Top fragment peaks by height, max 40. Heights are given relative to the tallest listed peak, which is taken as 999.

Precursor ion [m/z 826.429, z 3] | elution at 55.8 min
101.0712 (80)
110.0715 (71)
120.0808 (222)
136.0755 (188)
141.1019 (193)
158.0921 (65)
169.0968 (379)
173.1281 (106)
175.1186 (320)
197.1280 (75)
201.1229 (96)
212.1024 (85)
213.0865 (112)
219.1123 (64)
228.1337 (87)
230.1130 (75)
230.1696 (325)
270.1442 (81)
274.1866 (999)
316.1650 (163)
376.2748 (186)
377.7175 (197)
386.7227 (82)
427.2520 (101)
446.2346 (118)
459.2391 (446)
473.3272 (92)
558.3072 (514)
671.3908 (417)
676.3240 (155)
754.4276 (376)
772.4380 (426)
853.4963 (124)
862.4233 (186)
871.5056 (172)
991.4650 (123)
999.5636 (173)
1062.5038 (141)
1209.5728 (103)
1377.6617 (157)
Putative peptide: (tmt)-NDVITVQTPAFAESVTEGDVR
Confidence: 99%
PTMs: a TMT 6/10/11-plex tag on the N-terminus | Bond coverage: 15 of 20 | Measured neutral mass: 2476.265 Da | Stretches of unproven order: N1-D2, P9-A10, S14-V15, T16-E17, G18-D19
Peak assignments:
- imm. Q, 101.0712
- imm. F, 120.0808
- int PA-28, 141.1019
- y1-17, 158.0921
- int PA, 169.0968
- int TV-28, 173.1281
- y1, 175.1186
- int TV, 201.1229
- int QT-18, 212.1024
- int AF, 219.1123
- int VQ, 228.1337
- int QT, 230.1130
- tag ion, 230.1696
- int TPA, 270.1442
- y2, 274.1866
- int PAF, 316.1650
- y4, 446.2346
- b2, 459.2391
- b3, 558.3072
- b4, 671.3908
- y6, 676.3240
- b5-18, 754.4276
- b5, 772.4380
- b6-18, 853.4963
- y8, 862.4233
- b6, 871.5056
- y9, 991.4650
- b7, 999.5636
- y10, 1062.5038
- y11, 1209.5728
- y13, 1377.6617

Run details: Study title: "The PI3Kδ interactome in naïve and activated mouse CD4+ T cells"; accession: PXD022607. The biological source of the sample is Mus musculus. Sample details: material: CD4+ T cell blasts; extract: streptavidin affinity purification; mixed: p110δ-AviTag vs control pull-down, unstimulated vs TCR-stimulated. Enzymatic digestion was performed using trypsin. Instrument used: Q Exactive Plus. Fragmentation used: HCD.